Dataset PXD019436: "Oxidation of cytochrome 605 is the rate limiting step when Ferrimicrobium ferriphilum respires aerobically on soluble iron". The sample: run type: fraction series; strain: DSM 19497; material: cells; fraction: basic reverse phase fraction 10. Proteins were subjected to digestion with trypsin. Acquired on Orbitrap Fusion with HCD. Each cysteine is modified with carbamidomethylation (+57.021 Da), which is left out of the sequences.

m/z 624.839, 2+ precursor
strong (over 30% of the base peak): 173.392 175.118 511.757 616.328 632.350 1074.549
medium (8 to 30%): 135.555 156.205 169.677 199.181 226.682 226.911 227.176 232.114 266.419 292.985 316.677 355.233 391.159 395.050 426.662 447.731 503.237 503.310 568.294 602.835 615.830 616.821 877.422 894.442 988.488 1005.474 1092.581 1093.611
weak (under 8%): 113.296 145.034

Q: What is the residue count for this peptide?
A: The peptide has 10 residues.

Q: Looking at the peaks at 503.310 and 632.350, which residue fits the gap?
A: Taking the difference yields 129.040, in agreement with glutamate (E), residue mass 129.043.

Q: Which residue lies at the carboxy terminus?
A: R, that is, arginine.

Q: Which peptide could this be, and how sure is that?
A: ILQFDETARR
Confidence: 0.99

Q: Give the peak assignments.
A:
y1	175.12
a2	199.18
b2	227.18
y5²⁺	316.68
b3	355.23
int(QFD)	391.16
y7²⁺	447.73
y8-NH3²⁺	503.24
y4	503.31
y8²⁺	511.76
y9²⁺	568.29
p-H2O²⁺	615.83
p-NH3²⁺	616.33
y5	632.35
y7-NH3	877.42
y7	894.44
y8-NH3	1005.47
b9	1074.55

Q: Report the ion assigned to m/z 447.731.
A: The ion at m/z 447.731 is y7²⁺, corresponding to the last 7 residues (FDETARR), charge 2+.

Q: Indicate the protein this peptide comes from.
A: Chaperonin GroEL (groEL2, A0A0D8FX83), residues 4 to 13.

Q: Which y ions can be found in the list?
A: y1, y4, y5, y7, y8 and y9.